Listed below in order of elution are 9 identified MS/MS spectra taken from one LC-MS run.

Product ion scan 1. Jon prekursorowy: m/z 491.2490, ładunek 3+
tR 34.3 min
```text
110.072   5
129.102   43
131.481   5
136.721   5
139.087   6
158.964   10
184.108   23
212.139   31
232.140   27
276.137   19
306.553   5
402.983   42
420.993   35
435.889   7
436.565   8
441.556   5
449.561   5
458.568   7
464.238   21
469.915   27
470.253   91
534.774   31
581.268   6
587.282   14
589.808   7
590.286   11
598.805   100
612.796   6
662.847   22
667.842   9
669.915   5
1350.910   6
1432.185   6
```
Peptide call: M[Oxidation]KQEPVRPEEGR
Est. probability: 0.99
Also possible: none
Elemental formula: C60H102N20O21S | Precursor mass error: +0.2 ppm | Matched intensity: 57% | Bond coverage: 6 of 11 | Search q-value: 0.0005
Peak identities: [(212.14, "b2-CH4SO"), (232.14, "y2"), (276.14, "b2"), (469.92, "precursor-CH4SO+++"), (470.25, "y8++"), (534.77, "y9++"), (587.28, "y5"), (590.29, "y10-NH3++"), (598.81, "y10++"), (662.85, "y11++")]

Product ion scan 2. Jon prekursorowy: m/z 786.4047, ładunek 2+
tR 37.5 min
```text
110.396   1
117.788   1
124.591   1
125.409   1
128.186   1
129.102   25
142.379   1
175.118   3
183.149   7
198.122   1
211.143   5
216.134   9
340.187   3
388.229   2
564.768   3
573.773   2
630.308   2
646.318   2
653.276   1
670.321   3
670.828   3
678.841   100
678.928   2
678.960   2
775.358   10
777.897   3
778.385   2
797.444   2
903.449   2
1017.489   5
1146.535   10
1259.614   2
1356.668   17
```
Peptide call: SKPIENKEEEVNR
Est. probability: 0.99
Also possible: none
Elemental formula: C65H110N20O25 | Precursor mass error: -0.2 ppm | Matched intensity: 83% | Bond coverage: 9 of 12 | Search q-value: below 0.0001
Peak identities: [(175.12, "y1"), (183.15, "PI-CO internal"), (198.12, "b2-H2O"), (211.14, "PI internal"), (216.13, "b2"), (340.19, "PIE internal"), (388.23, "y3"), (564.77, "y9-H2O++"), (573.77, "y9++"), (630.31, "y10++"), (646.32, "y5"), (670.32, "y11-NH3++"), (670.83, "y11-NH3++ 13C"), (678.84, "y11++"), (775.36, "y6"), (777.90, "precursor-NH3++"), (797.44, "b7"), (903.45, "y7"), (1017.49, "y8"), (1146.54, "y9"), (1259.61, "y10"), (1356.67, "y11")]

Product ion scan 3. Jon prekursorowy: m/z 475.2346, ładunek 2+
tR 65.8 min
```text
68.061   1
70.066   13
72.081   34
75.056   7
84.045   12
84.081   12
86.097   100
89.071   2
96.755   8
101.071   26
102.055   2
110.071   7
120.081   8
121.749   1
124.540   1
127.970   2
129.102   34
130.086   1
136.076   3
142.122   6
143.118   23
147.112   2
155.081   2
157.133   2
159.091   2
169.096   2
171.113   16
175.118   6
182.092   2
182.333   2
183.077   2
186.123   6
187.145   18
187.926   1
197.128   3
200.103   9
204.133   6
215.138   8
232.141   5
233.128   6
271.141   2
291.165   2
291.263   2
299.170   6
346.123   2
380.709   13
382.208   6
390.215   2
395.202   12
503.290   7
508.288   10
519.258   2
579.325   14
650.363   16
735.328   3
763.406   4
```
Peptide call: ITSEEWGK
Est. probability: 0.99
Also possible: none
Elemental formula: C42H64N10O15 | Precursor mass error: -0.6 ppm | Matched intensity: 43% | Bond coverage: 5 of 7 | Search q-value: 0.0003
Peak identities: [(84.05, "Imm-E-H2O"), (84.08, "Imm-K-NH3"), (86.10, "Imm-L/I"), (102.06, "Imm-E"), (129.10, "y1-H2O"), (130.09, "y1-NH3"), (147.11, "y1"), (159.09, "Imm-W"), (186.12, "y2-H2O"), (187.15, "a2"), (197.13, "b2-H2O"), (204.13, "y2"), (215.14, "b2"), (346.12, "SEE internal"), (390.22, "y3"), (519.26, "y4"), (735.33, "y6")]
Looks chimeric with: VAQAAIYGR (2+, m/z 474.77): b2 171.11, y1 175.12, y2 232.14, b3 299.17, y3 395.20, y4 508.29, y5 579.33, y6 650.36

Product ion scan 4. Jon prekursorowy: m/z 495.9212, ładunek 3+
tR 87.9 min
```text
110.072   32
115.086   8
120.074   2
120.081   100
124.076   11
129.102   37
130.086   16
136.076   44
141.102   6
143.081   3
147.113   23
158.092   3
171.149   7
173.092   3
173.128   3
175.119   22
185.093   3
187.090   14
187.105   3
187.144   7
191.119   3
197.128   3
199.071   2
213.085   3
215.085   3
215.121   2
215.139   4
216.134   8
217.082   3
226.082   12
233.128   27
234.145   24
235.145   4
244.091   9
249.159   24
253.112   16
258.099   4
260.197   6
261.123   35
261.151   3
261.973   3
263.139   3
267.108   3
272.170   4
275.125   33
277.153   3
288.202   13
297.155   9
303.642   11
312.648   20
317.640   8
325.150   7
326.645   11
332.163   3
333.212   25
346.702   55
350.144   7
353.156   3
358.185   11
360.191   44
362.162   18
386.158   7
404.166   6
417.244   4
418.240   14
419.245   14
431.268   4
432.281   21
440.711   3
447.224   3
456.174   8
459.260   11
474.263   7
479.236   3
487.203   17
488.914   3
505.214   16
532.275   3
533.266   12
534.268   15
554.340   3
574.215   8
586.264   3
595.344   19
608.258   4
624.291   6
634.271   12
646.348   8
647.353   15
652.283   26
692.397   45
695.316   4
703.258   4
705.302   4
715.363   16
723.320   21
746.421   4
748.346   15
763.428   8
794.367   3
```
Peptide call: HHETFAAPYVVSK
Est. probability: 0.99
Also possible: none
Elemental formula: C69H100N18O19 | Precursor mass error: +0.4 ppm | Matched intensity: 65% | Bond coverage: 11 of 12 | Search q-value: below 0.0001
Peak identities: [(110.07, "Imm-H"), (115.09, "AA-CO internal"), (120.08, "Imm-F"), (129.10, "y1-H2O"), (130.09, "y1-NH3"), (136.08, "Imm-Y"), (143.08, "AA internal"), (147.11, "y1"), (187.11, "VS internal"), (216.13, "y2-H2O"), (233.13, "PY-CO internal"), (234.15, "y2"), (235.15, "YV-CO internal"), (253.11, "b4++"), (261.12, "PY internal"), (263.14, "YV internal"), (267.11, "HE internal"), (275.13, "b2"), (317.64, "b5-H2O++"), (326.65, "b5++"), (332.16, "APY internal"), (333.21, "y3"), (346.70, "y6++"), (353.16, "b6-H2O++"), (360.19, "PYV internal"), (362.16, "b6++"), (386.16, "b3-H2O"), (404.17, "b3"), (432.28, "y4"), (459.26, "PYVV internal"), (487.20, "b4-H2O"), (505.21, "b4"), (595.34, "y5"), (624.29, "a5"), (634.27, "b5-H2O"), (652.28, "b5"), (692.40, "y6"), (705.30, "b6-H2O"), (723.32, "b6"), (763.43, "y7")]

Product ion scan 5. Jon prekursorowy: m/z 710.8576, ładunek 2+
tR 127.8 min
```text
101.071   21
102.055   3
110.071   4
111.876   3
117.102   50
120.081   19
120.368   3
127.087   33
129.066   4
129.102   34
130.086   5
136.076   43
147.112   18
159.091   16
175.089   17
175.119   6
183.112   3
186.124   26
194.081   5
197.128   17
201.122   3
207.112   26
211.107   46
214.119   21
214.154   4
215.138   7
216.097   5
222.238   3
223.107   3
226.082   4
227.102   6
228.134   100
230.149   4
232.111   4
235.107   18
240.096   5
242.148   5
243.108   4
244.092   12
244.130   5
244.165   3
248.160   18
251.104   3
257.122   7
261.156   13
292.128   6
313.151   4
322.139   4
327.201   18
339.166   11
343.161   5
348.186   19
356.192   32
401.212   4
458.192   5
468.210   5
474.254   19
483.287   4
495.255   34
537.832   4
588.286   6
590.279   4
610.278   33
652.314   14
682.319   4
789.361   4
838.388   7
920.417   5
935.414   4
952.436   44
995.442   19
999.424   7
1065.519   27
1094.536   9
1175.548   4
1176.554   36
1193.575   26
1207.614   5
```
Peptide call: VQQLNEVDFSNK
Est. probability: 0.99
Also possible: none
Elemental formula: C61H97N17O22 | Precursor mass error: +0.9 ppm | Matched intensity: 59% | Bond coverage: 9 of 11 | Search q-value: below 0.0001
Peak identities: [(101.07, "Imm-Q"), (102.06, "Imm-E"), (120.08, "Imm-F"), (129.10, "y1-H2O"), (130.09, "y1-NH3"), (147.11, "y1"), (207.11, "FS-CO internal"), (211.11, "b2-NH3"), (214.15, "QL-CO internal"), (216.10, "NE-CO internal"), (226.08, "NE-H2O internal"), (228.13, "b2"), (235.11, "FS internal"), (242.15, "QL internal"), (244.09, "NE internal"), (244.13, "y2-NH3"), (257.12, "QQ internal"), (261.16, "y2"), (339.17, "b3-NH3"), (343.16, "NEV internal"), (348.19, "y3"), (356.19, "b3"), (468.21, "y8-NH3++"), (495.26, "y4"), (588.29, "y10-H2O++"), (610.28, "y5"), (652.31, "y11-H2O++"), (838.39, "y7"), (935.41, "y8-NH3"), (952.44, "y8"), (1065.52, "y9"), (1176.55, "y10-NH3"), (1193.58, "y10")]

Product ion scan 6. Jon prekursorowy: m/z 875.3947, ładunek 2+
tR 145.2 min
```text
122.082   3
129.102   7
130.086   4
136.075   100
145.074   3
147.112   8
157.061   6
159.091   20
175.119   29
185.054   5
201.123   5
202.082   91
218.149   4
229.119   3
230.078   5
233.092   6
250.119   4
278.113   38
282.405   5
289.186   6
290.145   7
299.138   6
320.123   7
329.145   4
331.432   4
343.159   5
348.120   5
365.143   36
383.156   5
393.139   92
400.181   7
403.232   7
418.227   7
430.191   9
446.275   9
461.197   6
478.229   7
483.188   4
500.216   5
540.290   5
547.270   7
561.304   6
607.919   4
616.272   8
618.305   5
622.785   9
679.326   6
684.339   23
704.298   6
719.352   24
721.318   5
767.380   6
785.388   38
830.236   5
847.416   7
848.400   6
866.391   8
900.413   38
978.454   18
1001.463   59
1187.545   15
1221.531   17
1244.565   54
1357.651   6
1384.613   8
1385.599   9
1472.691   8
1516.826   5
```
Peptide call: YNDLGWTDTGSHLDR
Est. probability: 0.99
Also possible: none
Elemental formula: C75H108N22O27 | Precursor mass error: -0.3 ppm | Matched intensity: 72% | Bond coverage: 12 of 14 | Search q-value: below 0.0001
Peak identities: [(136.08, "Imm-Y"), (159.09, "Imm-W"), (175.12, "y1"), (201.12, "DL-CO internal"), (202.08, "ND-CO internal"), (229.12, "DL internal"), (230.08, "ND internal"), (250.12, "a2"), (278.11, "b2"), (290.15, "y2"), (343.16, "NDL internal"), (365.14, "a3"), (393.14, "b3"), (400.18, "NDLG internal"), (403.23, "y3"), (540.29, "y4"), (622.79, "y11++"), (679.33, "y12++"), (684.34, "y6"), (767.38, "y7-H2O"), (785.39, "y7"), (866.39, "precursor-H2O++"), (900.41, "y8"), (1001.46, "y9"), (1187.55, "y10"), (1244.57, "y11"), (1357.65, "y12")]

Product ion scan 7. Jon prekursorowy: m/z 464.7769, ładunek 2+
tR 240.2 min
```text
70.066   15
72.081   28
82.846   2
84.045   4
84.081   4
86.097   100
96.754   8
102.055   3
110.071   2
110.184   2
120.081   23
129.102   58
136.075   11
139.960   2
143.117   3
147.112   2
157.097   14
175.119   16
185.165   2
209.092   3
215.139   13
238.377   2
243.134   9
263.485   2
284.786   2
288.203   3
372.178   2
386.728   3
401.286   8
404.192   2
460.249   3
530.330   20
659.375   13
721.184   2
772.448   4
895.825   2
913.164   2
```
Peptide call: GVLEELLR
Est. probability: 0.99
Also possible: none
Elemental formula: C41H73N11O13 | Precursor mass error: +0.3 ppm | Matched intensity: 76% | Bond coverage: 6 of 7 | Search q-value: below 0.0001
Peak identities: [(72.08, "Imm-V"), (84.05, "Imm-E-H2O"), (86.10, "Imm-L/I"), (102.06, "Imm-E"), (129.10, "a2"), (157.10, "b2"), (175.12, "y1"), (215.14, "LE-CO internal"), (243.13, "LE internal"), (288.20, "y2"), (372.18, "LEE internal"), (386.73, "y6++"), (401.29, "y3"), (530.33, "y4"), (659.38, "y5"), (772.45, "y6")]

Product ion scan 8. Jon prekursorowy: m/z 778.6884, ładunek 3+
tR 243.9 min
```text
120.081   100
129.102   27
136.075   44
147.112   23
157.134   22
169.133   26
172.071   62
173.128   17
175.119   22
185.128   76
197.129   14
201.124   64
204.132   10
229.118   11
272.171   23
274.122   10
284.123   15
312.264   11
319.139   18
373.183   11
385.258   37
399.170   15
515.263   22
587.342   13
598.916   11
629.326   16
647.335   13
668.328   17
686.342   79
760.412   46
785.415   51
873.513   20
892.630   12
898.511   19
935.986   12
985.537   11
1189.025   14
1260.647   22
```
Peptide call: GNFPVPDSC[Carbamidomethyl]C[Carbamidomethyl]NTSIVGEDLPR
Est. probability: 0.99
Also possible: none
Elemental formula: C97H152N28O35S2 | Precursor mass error: +0.7 ppm | Matched intensity: 60% | Bond coverage: 11 of 20 | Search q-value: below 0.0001
Peak identities: [(120.08, "Imm-F"), (169.13, "PV-CO internal"), (172.07, "b2"), (173.13, "SI-CO internal"), (175.12, "y1"), (197.13, "PV internal"), (201.12, "SI internal"), (229.12, "DL internal"), (272.17, "y2"), (319.14, "b3"), (385.26, "y3"), (399.17, "b4-NH3"), (515.26, "b5"), (629.33, "y5"), (668.33, "y6-H2O"), (686.34, "y6"), (785.42, "y7"), (898.51, "y8"), (985.54, "y9")]

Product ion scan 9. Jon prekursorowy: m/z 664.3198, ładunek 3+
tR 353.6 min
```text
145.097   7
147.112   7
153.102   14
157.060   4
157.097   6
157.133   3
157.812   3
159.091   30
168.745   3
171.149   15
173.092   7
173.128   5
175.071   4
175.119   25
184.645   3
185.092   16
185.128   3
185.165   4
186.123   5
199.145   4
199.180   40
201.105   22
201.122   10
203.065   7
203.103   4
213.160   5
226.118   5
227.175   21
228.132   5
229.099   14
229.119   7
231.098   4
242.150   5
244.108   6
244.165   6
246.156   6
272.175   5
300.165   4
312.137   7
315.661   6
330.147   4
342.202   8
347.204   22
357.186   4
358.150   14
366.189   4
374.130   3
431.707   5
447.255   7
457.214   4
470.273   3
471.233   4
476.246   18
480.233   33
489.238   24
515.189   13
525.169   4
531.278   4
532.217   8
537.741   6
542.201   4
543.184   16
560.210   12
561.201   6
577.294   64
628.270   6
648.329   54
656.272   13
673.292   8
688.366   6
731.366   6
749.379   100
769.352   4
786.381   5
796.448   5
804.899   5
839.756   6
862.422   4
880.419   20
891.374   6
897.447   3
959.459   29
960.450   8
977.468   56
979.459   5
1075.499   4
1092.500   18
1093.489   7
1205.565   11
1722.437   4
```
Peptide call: SDNGWIIIDPMTATETAR
Est. probability: 0.99
Also possible: none
Elemental formula: C85H135N23O30S | Precursor mass error: -4.5 ppm | Matched intensity: 76% | Bond coverage: 15 of 17 | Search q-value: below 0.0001
Peak identities: [(145.10, "TA-CO internal"), (159.09, "Imm-W"), (173.09, "TA internal"), (175.07, "a2"), (175.12, "y1"), (199.18, "II-CO internal"), (201.11, "PM-CO internal"), (201.12, "ID-CO internal"), (203.07, "b2"), (203.10, "TE-CO internal"), (227.18, "II internal"), (229.10, "PM internal"), (229.12, "ID internal"), (231.10, "TE internal"), (244.11, "GW internal"), (246.16, "y2"), (312.14, "PMT-H2O internal"), (315.66, "y6-H2O++"), (330.15, "PMT internal"), (342.20, "IID internal"), (347.20, "y3"), (358.15, "NGW internal"), (366.19, "y7-H2O++"), (374.13, "b4"), (431.71, "y8-H2O++"), (457.21, "IDPM internal"), (470.27, "GWII internal"), (471.23, "NGWI internal"), (476.25, "y4"), (480.23, "y9-H2O++"), (489.24, "y9++"), (532.22, "a5"), (542.20, "b5-H2O"), (543.18, "b5-NH3"), (560.21, "b5"), (577.29, "y5"), (648.33, "y6"), (656.27, "b6-NH3"), (673.29, "b6"), (731.37, "y7-H2O"), (749.38, "y7"), (769.35, "b7-NH3"), (786.38, "b7"), (880.42, "y8"), (959.46, "y9-H2O"), (960.45, "y9-NH3"), (977.47, "y9"), (1092.50, "y10")]

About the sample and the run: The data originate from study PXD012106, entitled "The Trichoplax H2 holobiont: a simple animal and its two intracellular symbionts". Biological source: Trichoplax sp. H2. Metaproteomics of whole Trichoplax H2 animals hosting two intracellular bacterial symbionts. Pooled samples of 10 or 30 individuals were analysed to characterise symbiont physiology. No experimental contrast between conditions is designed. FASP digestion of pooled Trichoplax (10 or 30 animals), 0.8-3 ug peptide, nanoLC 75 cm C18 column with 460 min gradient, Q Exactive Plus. Sample details: material: whole animals. The proteins underwent trypsin digestion. Fragmented using HCD.